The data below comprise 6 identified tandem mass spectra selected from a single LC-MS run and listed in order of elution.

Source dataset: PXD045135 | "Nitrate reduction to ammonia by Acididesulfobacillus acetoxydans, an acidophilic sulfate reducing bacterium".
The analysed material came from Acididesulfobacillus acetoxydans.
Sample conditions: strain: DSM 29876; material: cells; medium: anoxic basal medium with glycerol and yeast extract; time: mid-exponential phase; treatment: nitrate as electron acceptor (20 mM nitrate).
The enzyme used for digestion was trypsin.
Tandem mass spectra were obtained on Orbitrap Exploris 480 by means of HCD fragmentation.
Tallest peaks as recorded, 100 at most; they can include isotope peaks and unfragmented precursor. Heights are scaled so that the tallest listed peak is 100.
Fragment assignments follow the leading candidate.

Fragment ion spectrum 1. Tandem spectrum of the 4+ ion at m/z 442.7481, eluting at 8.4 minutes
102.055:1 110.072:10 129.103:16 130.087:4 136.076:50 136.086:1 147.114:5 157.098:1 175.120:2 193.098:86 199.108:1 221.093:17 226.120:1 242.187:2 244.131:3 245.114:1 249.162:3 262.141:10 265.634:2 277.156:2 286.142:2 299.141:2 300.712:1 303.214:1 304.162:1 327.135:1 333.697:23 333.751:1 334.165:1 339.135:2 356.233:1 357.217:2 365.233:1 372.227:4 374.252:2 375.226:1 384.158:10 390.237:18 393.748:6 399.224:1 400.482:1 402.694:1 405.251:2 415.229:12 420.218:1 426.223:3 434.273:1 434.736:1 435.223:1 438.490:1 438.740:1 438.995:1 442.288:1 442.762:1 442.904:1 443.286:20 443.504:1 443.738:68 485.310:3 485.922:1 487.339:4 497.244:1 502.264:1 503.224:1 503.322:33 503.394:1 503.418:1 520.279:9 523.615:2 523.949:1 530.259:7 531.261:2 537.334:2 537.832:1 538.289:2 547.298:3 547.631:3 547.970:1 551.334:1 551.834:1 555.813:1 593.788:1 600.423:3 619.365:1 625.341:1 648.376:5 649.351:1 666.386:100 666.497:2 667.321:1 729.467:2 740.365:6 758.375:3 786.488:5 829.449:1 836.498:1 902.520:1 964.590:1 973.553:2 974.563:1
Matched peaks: y1 = 175.12; y2 = 304.16; y4 = 530.26; y4++ = 265.63; y5 = 667.32; y5++ = 334.17; y6++ = 402.69; y10++ = 593.79; y12+++ = 485.92; y13+++ = 523.62; y14+++ = 547.30; b9 = 964.59; b10++ = 551.33; precursor-NH3++++ = 438.49; imm(E) = 102.06; imm(H) = 110.07; precursor-NH3++++ isotope = 438.74; precursor-NH3++++ 2nd isotope = 439.00; y13+++ isotope = 523.95; y4 isotope = 531.26; y14+++ isotope = 547.63; y14+++ 2nd isotope = 547.97; b10++ isotope = 551.83
Shortlist: {"KALLRPVGEHHPEER": 0.90}
Backbone bonds with an ion: 9 of 14
Organism: Acididesulfobacillus acetoxydans
Probably mixed in: VGELIAKR, charge 2, m/z 443.28; its peaks: b2 = 157.10; b3 = 286.14; y2 = 303.21; y3 = 374.25; b4 = 399.22; y4 = 487.34; y5 = 600.42; y6 = 729.47; y7 = 786.49

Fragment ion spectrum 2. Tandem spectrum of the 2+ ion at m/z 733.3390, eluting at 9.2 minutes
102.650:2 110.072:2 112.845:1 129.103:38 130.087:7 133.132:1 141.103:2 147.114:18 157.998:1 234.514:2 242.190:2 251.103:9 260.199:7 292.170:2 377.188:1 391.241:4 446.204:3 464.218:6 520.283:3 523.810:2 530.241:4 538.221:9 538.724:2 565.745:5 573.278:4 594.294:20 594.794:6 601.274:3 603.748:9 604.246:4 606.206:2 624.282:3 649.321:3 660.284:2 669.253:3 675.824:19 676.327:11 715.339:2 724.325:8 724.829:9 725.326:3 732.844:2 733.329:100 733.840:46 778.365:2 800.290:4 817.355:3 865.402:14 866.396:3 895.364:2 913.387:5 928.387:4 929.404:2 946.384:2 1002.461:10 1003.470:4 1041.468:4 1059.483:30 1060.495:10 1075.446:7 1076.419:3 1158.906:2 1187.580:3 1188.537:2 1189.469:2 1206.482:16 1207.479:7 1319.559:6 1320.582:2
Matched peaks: y1 = 147.11; y2 = 260.20; y3 = 391.24; y4 = 520.28; y5 = 649.32; y6 = 778.37; y7 = 865.40; y8 = 1002.46; y9 = 1059.48; y9++ = 530.24; y10 = 1187.58; y10++ = 594.29; y11++ = 675.82; b4 = 464.22; b5 = 601.27; b7 = 817.36; b8 = 946.38; b9 = 1075.45; b9++ = 538.22; b10 = 1206.48; b10++ = 603.75; b11 = 1319.56; b11++ = 660.28; y1-H2O = 129.10; y1-NH3 = 130.09; y9-H2O = 1041.47; b4-H2O = 446.20; b8-H2O = 928.39; b10-NH3 = 1189.47; a2 = 251.10; a5 = 573.28; precursor-H2O++ = 724.33; precursor-NH3++ = 724.83; imm(H) = 110.07; b9++ isotope = 538.72; y10++ isotope = 594.79; b10++ isotope = 604.25; y11++ isotope = 676.33; precursor-NH3++ isotope = 725.33; y8 isotope = 1003.47; y9 isotope = 1060.50; b10 isotope = 1207.48
Shortlist: {"DYKGHSEEEMIK": 0.99}
Backbone bonds with an ion: 11 of 11
Organism: Acididesulfobacillus acetoxydans

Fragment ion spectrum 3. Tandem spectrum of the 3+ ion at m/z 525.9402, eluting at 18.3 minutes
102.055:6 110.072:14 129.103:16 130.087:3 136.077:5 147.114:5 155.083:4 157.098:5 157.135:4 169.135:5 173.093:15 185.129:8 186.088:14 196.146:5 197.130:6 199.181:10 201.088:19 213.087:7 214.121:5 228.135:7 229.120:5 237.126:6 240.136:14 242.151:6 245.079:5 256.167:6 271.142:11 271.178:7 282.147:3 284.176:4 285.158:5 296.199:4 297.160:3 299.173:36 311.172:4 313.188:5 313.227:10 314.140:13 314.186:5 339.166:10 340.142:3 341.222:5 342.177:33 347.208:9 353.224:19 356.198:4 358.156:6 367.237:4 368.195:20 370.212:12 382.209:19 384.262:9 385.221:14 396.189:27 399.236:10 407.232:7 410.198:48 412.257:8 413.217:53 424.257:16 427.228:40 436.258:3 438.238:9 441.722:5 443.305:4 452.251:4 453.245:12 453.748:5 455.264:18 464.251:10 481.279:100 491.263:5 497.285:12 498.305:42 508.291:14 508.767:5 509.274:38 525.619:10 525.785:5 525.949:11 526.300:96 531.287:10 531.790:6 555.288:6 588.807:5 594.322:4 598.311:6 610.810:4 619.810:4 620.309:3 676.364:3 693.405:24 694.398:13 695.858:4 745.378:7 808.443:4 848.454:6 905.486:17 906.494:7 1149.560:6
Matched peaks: y1 = 147.11; y2 = 284.18; y5 = 497.29; y7 = 693.41; y7++ = 347.21; y8 = 808.44; y9 = 905.49; y9++ = 453.25; y11 = 1149.56; b2 = 201.09; y1-H2O = 129.10; y1-NH3 = 130.09; y10-H2O++ = 508.77; a2 = 173.09; imm(E) = 102.06; imm(H) = 110.07; y9++ isotope = 453.75; y9 isotope = 906.49
Shortlist: {"AELIDEPDPVAAAHK": 0.90}
Backbone bonds with an ion: 8 of 14
Organism: Acididesulfobacillus acetoxydans

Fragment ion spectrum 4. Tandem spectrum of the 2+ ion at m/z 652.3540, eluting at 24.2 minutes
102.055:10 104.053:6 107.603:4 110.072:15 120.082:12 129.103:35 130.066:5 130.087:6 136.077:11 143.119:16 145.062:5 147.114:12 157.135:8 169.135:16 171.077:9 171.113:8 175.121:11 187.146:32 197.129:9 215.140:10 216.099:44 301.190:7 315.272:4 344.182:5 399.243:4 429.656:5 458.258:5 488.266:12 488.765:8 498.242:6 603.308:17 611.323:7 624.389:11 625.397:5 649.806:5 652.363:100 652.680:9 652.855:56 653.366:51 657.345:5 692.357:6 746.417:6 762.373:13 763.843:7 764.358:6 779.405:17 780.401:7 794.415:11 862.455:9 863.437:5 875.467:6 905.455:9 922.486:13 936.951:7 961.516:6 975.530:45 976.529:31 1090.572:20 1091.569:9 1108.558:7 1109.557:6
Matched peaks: y1 = 147.11; y7 = 779.41; y9 = 975.53; y9++ = 488.27; b2 = 145.06; b3 = 216.10; y1-H2O = 129.10; y1-NH3 = 130.09; y7-NH3 = 762.37; imm(E) = 102.06; imm(M) = 104.05; y9++ isotope = 488.77; y7 isotope = 780.40; y9 isotope = 976.53
Shortlist: {"SGALPVSMTIAEK": 0.99}
Backbone bonds with an ion: 5 of 12
Organism: Acididesulfobacillus acetoxydans

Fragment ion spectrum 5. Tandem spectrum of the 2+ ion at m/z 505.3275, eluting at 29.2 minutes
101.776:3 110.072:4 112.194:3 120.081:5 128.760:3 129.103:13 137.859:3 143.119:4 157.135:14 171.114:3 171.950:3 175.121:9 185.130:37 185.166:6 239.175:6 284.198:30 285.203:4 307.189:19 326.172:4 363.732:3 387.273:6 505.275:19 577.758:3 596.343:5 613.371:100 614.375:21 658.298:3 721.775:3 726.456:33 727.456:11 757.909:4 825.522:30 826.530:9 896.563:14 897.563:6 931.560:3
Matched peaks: y1 = 175.12; y3 = 387.27; y5 = 613.37; y5++ = 307.19; y6 = 726.46; y6++ = 363.73; y7 = 825.52; y8 = 896.56; b2 = 185.13; b3 = 284.20; y5-NH3 = 596.34; a2 = 157.14; int(AV-CO) = 143.12; int(AV) = 171.11; int(PEV) = 326.17; b3 isotope = 285.20; y5 isotope = 614.38; y6 isotope = 727.46; y7 isotope = 826.53; y8 isotope = 897.56
Shortlist: {"LAVLPEVLR": 0.99}
Backbone bonds with an ion: 6 of 8
Organism: Acididesulfobacillus acetoxydans

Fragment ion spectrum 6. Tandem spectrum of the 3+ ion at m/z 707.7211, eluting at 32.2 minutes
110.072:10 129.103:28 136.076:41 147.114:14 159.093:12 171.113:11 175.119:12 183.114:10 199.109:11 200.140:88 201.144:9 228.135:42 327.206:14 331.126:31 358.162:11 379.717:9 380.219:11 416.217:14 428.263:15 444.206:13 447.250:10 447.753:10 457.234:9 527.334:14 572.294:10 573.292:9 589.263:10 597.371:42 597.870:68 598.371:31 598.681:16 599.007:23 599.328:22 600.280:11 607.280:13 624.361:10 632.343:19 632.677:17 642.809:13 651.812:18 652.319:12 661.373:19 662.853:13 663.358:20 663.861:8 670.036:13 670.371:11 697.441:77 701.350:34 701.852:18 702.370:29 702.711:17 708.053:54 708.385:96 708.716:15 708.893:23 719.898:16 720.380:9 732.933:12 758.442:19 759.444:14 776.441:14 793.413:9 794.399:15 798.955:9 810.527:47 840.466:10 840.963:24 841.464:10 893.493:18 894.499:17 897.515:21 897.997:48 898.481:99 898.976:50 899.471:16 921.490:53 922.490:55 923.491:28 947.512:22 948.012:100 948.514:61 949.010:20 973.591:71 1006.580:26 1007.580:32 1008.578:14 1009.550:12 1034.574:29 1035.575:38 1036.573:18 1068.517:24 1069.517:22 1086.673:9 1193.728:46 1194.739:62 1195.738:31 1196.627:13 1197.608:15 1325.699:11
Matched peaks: y1 = 175.12; y5 = 624.36; y9 = 1068.52; y10 = 1196.63; y11++ = 662.85; y14++ = 840.47; y16++ = 947.51; b2 = 228.14; b3 = 327.21; a2 = 200.14; imm(H) = 110.07; a2 isotope = 201.14; y11++ isotope = 663.36; y11++ 2nd isotope = 663.86; y9 isotope = 1069.52
Shortlist: {"NLVDELIKKGEEEHQALR": 0.90}
Backbone bonds with an ion: 8 of 17
Organism: Acididesulfobacillus acetoxydans
Probably mixed in: YVRLEPYIPTMNGVPPLKAQEIGLK, charge 4, m/z 707.40; its peaks: y1 = 147.11; b5 = 661.37; y7 = 758.44; b7 = 921.49; b8 = 1034.57; y11 = 1193.73